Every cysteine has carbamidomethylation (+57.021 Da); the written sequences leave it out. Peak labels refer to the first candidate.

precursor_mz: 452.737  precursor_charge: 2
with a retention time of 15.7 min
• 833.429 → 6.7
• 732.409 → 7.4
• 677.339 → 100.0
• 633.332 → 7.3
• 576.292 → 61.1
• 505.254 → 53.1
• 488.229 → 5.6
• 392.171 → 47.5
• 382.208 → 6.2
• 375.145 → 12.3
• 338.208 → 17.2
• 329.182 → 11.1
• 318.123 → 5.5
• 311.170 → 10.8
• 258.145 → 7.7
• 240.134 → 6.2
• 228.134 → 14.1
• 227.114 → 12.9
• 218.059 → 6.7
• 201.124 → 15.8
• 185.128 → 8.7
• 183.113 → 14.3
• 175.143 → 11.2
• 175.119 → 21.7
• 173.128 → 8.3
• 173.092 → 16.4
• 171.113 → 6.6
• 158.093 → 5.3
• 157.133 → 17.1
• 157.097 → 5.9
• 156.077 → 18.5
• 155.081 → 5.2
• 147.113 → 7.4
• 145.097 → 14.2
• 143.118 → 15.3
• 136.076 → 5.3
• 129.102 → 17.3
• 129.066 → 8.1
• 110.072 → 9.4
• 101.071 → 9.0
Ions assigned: y1 +R = 175.12 | y3 +GC = 392.17 | y4 +I = 505.25 | y5 +A = 576.29 | y6 +T = 677.34 | y8 +GV = 833.43 | b2 +AG = 129.07 | b3 +V = 228.13 | b4 +T = 329.18 | y1-NH3 = 158.09 | y2-NH3 = 318.12 | y3-NH3 = 375.15 | y4-NH3 = 488.23 | b4-H2O = 311.17 | b5-H2O = 382.21 | a2 = 101.07 | internal GV-CO = 129.10 | internal IG-CO = 143.12 | internal TA-CO = 145.10 | internal TA-H2O = 155.08 | internal GV = 157.10 | internal AI-CO = 157.13 | internal IG = 171.11 | internal TA = 173.09 | internal VT-CO = 173.13 | internal VT-H2O = 183.11 | internal AI = 185.13 | internal VT = 201.12 | internal GC = 218.06 | internal GVT-H2O = 240.13 | internal GVT = 258.15
Top hit: AGVTAIGCR (very strong)
PTMs: only the fixed ones | Formula: C36H65N13O12S | Monoisotopic mass: 903.4596 Da | Cleavages seen: 7 of 8 | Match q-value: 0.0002 | Measured neutral mass: 903.459 Da

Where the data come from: Digestion protease: trypsin. Spectra from Q Exactive HF, fragmentation method HCD.